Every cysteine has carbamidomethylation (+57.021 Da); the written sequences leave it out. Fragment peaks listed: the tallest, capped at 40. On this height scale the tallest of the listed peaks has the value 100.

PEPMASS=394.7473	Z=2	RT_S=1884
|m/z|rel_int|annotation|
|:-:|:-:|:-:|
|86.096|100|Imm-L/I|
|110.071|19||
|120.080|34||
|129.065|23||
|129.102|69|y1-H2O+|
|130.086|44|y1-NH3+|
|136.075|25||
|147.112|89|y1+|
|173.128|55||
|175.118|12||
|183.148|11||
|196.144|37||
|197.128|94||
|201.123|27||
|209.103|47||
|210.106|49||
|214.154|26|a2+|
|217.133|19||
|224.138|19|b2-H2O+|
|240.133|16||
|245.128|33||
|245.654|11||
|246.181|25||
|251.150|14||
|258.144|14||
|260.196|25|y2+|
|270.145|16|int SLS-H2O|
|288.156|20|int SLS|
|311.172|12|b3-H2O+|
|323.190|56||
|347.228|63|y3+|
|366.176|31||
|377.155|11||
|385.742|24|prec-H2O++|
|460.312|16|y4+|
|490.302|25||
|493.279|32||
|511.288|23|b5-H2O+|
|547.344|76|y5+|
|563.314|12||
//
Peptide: QISLSLK, almost certain, 99%
Molecular formula: C35H65N9O11 | Explained intensity: 46% | Bond coverage: 5 of 6 | From protein: rRNA biogenesis protein RRP5 (RRP5, Q05022) | Protein's organism: Saccharomyces cerevisiae | Measured neutral mass: 787.480 Da | Residues the ladder does not order: Q1-I2

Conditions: organism=Saccharomyces cerevisiae. Sample details: method: Orbitrap Fusion Lumos, C-terminal FLAG tag dataset. The protein sample was treated with trypsin for digestion.